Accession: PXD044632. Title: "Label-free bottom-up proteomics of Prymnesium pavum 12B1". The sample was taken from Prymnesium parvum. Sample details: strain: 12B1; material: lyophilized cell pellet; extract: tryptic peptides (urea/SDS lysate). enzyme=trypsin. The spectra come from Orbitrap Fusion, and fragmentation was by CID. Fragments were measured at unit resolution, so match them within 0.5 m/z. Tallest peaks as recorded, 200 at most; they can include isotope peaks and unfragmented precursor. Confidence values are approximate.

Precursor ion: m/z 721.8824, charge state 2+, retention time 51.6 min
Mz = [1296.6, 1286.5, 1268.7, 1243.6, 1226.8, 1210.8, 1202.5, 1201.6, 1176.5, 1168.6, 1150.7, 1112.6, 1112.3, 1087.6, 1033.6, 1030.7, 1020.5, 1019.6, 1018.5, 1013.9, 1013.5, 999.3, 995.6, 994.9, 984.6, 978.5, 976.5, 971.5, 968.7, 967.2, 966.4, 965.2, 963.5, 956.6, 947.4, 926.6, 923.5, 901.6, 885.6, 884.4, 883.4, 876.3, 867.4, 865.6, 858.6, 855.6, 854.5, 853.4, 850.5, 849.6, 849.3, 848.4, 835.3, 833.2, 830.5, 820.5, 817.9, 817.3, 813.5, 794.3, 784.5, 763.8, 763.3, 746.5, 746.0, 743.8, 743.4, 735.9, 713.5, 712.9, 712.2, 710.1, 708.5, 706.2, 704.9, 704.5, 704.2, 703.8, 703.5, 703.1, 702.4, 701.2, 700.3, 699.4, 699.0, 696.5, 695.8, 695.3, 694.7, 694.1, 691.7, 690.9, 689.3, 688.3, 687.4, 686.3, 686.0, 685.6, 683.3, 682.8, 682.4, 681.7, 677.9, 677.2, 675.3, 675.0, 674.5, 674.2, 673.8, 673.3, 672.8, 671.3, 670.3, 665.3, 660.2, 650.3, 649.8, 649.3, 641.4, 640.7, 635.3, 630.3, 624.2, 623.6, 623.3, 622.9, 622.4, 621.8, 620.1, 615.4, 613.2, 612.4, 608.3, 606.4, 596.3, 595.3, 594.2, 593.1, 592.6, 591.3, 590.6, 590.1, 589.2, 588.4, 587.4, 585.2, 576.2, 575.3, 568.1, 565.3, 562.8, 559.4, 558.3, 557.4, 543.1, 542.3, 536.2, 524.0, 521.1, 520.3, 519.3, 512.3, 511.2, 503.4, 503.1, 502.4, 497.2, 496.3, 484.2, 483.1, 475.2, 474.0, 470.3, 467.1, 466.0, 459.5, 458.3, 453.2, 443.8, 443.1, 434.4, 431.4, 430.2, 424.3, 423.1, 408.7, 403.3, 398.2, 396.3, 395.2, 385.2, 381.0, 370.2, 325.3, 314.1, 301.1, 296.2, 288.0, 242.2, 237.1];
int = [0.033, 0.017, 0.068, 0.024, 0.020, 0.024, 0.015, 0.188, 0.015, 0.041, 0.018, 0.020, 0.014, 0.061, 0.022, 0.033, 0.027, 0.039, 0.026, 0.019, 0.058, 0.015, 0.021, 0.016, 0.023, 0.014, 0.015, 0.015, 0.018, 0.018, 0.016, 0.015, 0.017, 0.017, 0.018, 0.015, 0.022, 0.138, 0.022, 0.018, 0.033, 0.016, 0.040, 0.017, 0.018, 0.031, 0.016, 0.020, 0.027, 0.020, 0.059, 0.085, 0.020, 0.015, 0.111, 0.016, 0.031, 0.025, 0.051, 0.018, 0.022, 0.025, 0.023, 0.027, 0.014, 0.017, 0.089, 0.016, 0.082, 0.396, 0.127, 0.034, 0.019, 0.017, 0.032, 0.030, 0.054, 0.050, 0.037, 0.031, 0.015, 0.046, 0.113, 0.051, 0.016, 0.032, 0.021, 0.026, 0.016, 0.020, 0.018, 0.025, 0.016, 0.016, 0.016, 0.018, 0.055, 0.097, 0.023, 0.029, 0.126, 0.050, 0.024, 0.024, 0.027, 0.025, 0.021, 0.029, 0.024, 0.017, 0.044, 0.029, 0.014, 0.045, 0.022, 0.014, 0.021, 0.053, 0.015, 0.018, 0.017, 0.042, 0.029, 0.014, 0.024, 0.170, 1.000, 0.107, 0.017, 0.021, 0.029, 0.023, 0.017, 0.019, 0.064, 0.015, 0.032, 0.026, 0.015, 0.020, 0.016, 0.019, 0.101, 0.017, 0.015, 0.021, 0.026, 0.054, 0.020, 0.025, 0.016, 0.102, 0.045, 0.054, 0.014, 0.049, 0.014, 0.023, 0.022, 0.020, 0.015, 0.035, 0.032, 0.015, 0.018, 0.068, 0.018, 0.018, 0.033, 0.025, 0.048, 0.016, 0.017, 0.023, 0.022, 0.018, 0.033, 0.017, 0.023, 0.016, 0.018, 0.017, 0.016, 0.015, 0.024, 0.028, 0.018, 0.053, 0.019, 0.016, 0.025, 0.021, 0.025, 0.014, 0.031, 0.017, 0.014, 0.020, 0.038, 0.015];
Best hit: LQNGEASLQNLQK
Confidence in the match: 99%
Runners-up: nothing close
Modifications: none
Formula: C60H103N19O22
Monoisotopic mass: 1441.7525 Da
Explained intensity: 22%
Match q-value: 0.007
Species: Prymnesium parvum
Measured neutral mass: 1441.750 Da
Peaks accounted for: 712.9 p-H2O++, 1201.6 y(11)+, 901.6 y(8)+, 682.4 b(7)-H2O+, 700.3 b(7)+, 830.5 y(7)+, 743.4 y(6)+, 502.4 y(4)+, 596.3 b(6)-NH3+, 1087.6 y(10)+, 542.3 b(5)+, 701.2 b(7)+ iso1, 630.3 y(5)+, 1168.6 b(11)+, 242.2 b(2)+, 1296.6 b(12)+, 1030.7 y(9)+, 612.4 y(5)-H2O+, 923.5 b(9)-H2O+, 1202.5 y(11)+ iso1, 543.1 b(5)+ iso1